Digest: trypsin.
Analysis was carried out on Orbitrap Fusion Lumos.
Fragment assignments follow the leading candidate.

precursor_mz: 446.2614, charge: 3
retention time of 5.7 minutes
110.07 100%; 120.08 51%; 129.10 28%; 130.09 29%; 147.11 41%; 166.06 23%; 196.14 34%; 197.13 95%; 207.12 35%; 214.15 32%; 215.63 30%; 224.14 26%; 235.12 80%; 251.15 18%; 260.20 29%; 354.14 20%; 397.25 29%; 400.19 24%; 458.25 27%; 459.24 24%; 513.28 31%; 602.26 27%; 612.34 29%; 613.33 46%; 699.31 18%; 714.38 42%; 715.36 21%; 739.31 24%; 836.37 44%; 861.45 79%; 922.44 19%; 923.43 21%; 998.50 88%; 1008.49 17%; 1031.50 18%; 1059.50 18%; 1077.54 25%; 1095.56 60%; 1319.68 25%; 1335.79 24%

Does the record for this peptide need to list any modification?
The answer is no.

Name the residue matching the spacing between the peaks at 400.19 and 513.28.
Observed 113.09, residue mass 113.08, matched to leucine or isoleucine (L/I).

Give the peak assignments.
110.07  imm H
147.11  y1
513.28  b4
130.09  y1-NH3
612.34  b5
260.20  y2
397.25  y3
129.10  y1-H2O
400.19  b3

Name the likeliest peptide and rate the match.
  RQDIVLSGAHIK (0.99)

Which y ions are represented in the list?
y1, y2 and y3.